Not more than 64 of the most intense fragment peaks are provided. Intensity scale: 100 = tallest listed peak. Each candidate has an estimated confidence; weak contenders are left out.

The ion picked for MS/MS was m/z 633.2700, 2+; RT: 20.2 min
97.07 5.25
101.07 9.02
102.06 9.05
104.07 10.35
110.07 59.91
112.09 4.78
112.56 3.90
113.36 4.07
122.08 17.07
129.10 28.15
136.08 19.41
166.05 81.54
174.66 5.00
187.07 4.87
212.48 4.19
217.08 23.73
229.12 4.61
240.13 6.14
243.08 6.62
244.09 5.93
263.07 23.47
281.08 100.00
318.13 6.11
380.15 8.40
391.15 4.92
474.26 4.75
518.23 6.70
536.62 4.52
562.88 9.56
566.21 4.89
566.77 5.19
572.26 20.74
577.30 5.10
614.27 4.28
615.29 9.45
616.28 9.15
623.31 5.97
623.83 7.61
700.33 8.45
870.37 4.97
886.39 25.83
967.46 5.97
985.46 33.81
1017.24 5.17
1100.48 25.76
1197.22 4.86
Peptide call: KENAEQGEVDM(ox)
Chance of being right: 0.99
PTMs: oxidation on M11 | Chemical formula: C49H80N14O23S | Precursor error: +1.0 ppm | Cleavages seen: 5 of 10 | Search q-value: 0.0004 | Source protein: CD99 antigen (CD99, P14209) | Location: 156-166 | Species: Homo sapiens | Observed mass: 1264.525 Da
Ions assigned: 166.05 = y1, 281.08 = y2, 380.15 = y3, 566.21 = y5, 572.26 = b5, 700.33 = b6, 886.39 = b8, 985.46 = b9, 1100.48 = b10, 217.08 = y2-CH4SO, 263.07 = y2-H2O, 240.13 = b2-H2O, 967.46 = b9-H2O, 187.07 = internal GE, 229.12 = internal EV, 244.09 = internal EN, 101.07 = immonium Q, 102.06 = immonium E

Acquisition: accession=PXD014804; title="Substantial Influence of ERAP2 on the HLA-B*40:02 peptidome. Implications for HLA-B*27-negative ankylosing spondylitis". The biological material was derived from Homo sapiens. Sample details: strain: HMy2.C1R transfected with HLA-B*40:02; material: B lymphoblastoid cells; extract: HLA class I-bound peptides (W6/32 immunoaffinity, acid elution). No protease was added before measurement. Fragmentation by HCD; spectra measured on Q Exactive.